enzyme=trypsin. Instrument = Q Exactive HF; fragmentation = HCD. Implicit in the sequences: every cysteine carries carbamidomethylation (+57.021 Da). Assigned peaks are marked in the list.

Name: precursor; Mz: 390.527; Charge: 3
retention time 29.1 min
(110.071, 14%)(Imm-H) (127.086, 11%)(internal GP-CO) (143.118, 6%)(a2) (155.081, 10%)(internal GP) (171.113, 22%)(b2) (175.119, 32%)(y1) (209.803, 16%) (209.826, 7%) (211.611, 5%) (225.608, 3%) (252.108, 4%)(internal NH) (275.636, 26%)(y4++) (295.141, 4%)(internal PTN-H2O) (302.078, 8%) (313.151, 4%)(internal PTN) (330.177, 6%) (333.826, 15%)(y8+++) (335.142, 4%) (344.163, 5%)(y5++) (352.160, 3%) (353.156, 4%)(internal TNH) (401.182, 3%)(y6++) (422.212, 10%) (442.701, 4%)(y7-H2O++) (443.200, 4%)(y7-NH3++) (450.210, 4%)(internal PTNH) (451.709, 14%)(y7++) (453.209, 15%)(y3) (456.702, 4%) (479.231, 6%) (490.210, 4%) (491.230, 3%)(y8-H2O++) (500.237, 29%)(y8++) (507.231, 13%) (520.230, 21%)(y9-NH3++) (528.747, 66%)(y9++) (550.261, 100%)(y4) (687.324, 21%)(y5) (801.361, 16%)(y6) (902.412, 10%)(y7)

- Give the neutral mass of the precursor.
  That works out to 1168.559 Da: (m/z − 1.00728) × 3.

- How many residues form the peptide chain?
  It contains 10 residues.

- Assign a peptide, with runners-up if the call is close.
  1) IGPTNHPYDR: 0.99